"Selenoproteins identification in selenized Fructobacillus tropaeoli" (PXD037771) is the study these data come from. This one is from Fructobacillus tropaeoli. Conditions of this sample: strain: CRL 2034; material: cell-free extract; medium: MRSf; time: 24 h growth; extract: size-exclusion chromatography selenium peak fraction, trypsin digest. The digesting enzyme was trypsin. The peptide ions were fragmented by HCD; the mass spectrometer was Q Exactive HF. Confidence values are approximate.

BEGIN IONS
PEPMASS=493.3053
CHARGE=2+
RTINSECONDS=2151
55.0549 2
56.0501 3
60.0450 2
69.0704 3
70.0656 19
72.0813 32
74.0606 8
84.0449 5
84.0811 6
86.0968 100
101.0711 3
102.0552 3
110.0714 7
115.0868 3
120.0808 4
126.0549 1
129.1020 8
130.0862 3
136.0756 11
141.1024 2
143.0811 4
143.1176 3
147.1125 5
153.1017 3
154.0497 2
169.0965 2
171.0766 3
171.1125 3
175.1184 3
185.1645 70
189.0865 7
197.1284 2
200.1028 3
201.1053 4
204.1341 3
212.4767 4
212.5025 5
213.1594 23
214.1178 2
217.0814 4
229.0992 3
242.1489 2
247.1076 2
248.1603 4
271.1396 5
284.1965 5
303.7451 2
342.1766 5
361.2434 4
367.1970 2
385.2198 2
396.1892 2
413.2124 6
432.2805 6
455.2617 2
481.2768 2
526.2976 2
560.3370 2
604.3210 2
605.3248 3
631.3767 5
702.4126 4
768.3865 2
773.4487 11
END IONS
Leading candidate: IVAAAQALTK
Probability: 99%
Other possibilities: n/a
Theoretical neutral mass: 984.5968 Da
Error: -0.7 ppm
Cleavages seen: 8 of 9
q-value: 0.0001
Protein's organism: Fructobacillus tropaeoli
Fragment annotation:
- imm L/I, 86.0968
- a2, 185.1645
- imm V, 72.0813
- b2, 213.1594
- y8, 773.4487
- y1-H2O, 129.1020
- imm T, 74.0606
- imm K-NH3, 84.0811
- y4, 432.2805
- imm Q-NH3, 84.0449
- b3, 284.1965
- AAQ internal, 271.1396
- AAAQ internal, 342.1766
- y1, 147.1125
- y6, 631.3767
- y7, 702.4126
- y3, 361.2434
- y2, 248.1603
- AA internal, 143.0811
- imm Q, 101.0711
- AA-CO internal, 115.0868
- AQ internal, 200.1028
- VA internal, 171.1125
- VA-CO internal, 143.1176
- y1-NH3, 130.0862
- AAA internal, 214.1178
- VAA internal, 242.1489
- y5, 560.3370